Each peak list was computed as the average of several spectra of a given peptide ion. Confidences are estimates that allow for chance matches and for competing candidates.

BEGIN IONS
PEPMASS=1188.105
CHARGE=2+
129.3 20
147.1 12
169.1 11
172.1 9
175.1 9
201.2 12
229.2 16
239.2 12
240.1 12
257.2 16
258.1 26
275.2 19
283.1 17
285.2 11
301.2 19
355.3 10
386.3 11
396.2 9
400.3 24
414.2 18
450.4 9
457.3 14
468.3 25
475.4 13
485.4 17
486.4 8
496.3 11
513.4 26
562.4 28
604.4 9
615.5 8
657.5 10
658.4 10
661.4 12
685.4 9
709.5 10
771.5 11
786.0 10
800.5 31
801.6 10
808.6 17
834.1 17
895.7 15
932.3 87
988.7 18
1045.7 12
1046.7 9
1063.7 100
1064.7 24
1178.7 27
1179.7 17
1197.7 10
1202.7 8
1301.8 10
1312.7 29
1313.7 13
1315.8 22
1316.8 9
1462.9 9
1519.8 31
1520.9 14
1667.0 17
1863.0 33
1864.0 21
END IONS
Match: VEGNLPVFGFHDPASFVSSIQK
Conf.: secure, 99%
Other possibilities: none
Monoisotopic mass: 2374.1957 Da; Order not fixed by the main ion series: V1-E2, G3-N4, P6-V7, P13-S15, S19-I20
Fragment assignments:
- 147.1: y1 +K
- 275.2: y2 +Q
- 475.4: y4 +SI
- 562.4: y5 +S
- 661.4: y6 +V
- 808.6: y7 +F
- 1063.7: y10 +PAS
- 1178.7: y11 +D
- 1315.8: y12 +H
- 658.4: y12(2+)
- 1462.9: y13 +F
- 1519.8: y14 +G
- 1667.0: y15 +F
- 834.1: y15(2+)
- 1863.0: y17 +PV
- 932.3: y17(2+)
- 988.7: y18(2+) +L
- 229.2: b2 +VE
- 400.3: b4 +GN
- 513.4: b5 +L
- 709.5: b7 +PV
- 1197.7: b11
- 1312.7: b12 +D
- 496.3: b5-NH3
- 201.2: a2
- 485.4: a5
- 258.1: a3 or y2-NH3
- 895.7: y8 or b9-H2O
- 1045.7: y10-H2O or y19(2+)
- 1064.7: y10 M+1
- 1313.7: b12 M+1
- 1316.8: y12 M+1
- 1520.9: y14 M+1
- 1864.0: y17 M+1

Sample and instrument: The biological material was derived from Zea mays. The peptide ions were fragmented by HCD. MS2 resolution: low (0.5 m/z tolerance).